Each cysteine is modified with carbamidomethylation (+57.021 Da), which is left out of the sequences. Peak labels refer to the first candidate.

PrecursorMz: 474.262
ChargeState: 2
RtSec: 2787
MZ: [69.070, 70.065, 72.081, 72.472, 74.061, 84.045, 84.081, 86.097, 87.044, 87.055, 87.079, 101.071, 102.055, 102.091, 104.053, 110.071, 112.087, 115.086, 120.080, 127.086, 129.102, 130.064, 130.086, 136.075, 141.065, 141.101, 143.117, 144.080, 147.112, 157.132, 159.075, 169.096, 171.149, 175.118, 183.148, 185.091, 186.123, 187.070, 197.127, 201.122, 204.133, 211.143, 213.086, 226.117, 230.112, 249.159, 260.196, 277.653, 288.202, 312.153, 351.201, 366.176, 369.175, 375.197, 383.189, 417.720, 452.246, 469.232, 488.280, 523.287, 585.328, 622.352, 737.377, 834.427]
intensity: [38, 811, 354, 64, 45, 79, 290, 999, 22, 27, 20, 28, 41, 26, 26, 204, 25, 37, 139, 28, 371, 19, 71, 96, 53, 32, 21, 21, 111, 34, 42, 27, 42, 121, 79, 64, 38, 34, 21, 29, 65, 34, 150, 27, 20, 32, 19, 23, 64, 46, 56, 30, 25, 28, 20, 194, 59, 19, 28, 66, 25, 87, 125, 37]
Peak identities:
y1 +K: 147.112
y2 +G: 204.133
y3 +F: 351.201
y4 +T: 452.246
y5 +A: 523.287
y6 +V: 622.352
y7 +D: 737.377
y8 +P: 834.427
y8^2: 417.720
b2 +IP: 211.143
y1-H2O: 129.102
y1-NH3: 130.086
y2-H2O: 186.123
a2: 183.148
internal PD-CO: 185.091
internal PD: 213.086
internal PDV: 312.153
internal PDVA: 383.189
imm. P: 70.065
imm. V: 72.081
imm. T: 74.061
imm. K-NH3: 84.081
imm. L/I: 86.097
imm. F: 120.080
Candidate sequences:
- IPDVATFGK, probability 0.99
Calculated mass: 946.5124 Da; Matched intensity: 73%; Backbone bonds with an ion: 8 of 8; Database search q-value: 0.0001; From protein: Helix-turn-helix domain protein (NITMOv2_2937, A0A0K2GFG3); Organism: Nitrospira moscoviensis; Measured neutral mass: 946.509 Da

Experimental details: The material is from Nitrospira moscoviensis. Experimental condition: run type: fraction series; strain: M-1; genome: NZ_CP011801.1; material: cells; medium: NOB mineral salts medium with nitrite; setting: membrane bioreactor, steady state; extract: soluble protein fraction, high pH reversed-phase fractionated; fraction: high pH fraction 4. The digesting enzyme was trypsin. Analysis was carried out on Q Exactive.